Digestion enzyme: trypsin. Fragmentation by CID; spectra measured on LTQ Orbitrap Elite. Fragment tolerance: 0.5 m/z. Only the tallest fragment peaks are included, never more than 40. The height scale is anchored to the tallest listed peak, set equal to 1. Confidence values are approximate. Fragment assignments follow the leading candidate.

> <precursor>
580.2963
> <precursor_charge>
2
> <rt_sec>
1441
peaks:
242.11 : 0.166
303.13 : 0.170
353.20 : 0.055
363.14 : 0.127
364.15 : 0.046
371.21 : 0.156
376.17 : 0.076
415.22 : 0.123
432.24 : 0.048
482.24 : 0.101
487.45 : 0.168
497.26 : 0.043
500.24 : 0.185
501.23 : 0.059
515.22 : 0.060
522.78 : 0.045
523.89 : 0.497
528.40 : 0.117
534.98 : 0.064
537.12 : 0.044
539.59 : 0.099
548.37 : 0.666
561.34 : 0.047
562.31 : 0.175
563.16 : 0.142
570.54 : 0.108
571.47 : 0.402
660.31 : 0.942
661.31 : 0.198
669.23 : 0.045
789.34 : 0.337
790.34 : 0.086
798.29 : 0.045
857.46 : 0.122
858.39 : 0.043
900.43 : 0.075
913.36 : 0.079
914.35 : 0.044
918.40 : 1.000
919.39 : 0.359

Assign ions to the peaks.
242.11 b2+; 303.13 y2+; 353.20 b3-H2O+; 371.21 b3+; 415.22 y3-NH3+; 432.24 y3+; 482.24 b4-H2O+; 500.24 b4+; 501.23 b4+ M+1; 523.89 y8++; 571.47 prec-H2O++; 660.31 y5+; 661.31 y5+ M+1; 789.34 y6+; 790.34 y6+ M+1; 857.46 b7+; 858.39 b7+ M+1; 900.43 y7-H2O+; 918.40 y7+; 919.39 y7+ M+1

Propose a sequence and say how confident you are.
LKEEPMEQR
Reliability: very high, 99%
Alternative assignments: none close

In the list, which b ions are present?
b2, b3, b4 and b7.